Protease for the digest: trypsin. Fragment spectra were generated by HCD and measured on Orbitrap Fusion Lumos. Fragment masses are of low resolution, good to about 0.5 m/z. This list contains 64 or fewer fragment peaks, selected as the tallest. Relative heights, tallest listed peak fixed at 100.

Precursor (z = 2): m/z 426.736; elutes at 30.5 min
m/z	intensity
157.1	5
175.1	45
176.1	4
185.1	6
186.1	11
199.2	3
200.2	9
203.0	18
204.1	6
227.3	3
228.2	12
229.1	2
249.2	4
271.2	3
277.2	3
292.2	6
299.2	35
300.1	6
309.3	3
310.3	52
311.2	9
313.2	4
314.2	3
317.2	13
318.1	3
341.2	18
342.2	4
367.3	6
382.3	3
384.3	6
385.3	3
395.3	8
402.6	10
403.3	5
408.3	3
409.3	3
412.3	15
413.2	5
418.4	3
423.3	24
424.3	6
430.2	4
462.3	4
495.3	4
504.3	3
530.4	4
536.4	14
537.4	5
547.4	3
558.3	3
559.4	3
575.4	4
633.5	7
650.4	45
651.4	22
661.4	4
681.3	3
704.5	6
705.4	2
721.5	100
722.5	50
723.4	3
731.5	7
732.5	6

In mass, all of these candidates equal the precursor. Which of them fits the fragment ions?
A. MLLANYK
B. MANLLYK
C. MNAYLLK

B fits best.

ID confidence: secure
Peak labels:
| m/z | ion |
|---|---|
| 175.1 | a2 |
| 185.1 | b2-H2O |
| 186.1 | b2-NH3 |
| 203.0 | b2 |
| 292.2 | y2-H2O |
| 299.2 | b3-H2O |
| 310.3 | y2 |
| 317.2 | b3 |
| 412.3 | b4-H2O |
| 423.3 | y3 |
| 424.3 | y3 isotope |
| 430.2 | b4 |
| 536.4 | y4 |
| 537.4 | y4 isotope |
| 650.4 | y5 |
| 651.4 | y5 isotope |
| 704.5 | y6-NH3 |
| 705.4 | y6-NH3 isotope |
| 721.5 | y6 |
| 722.5 | y6 isotope |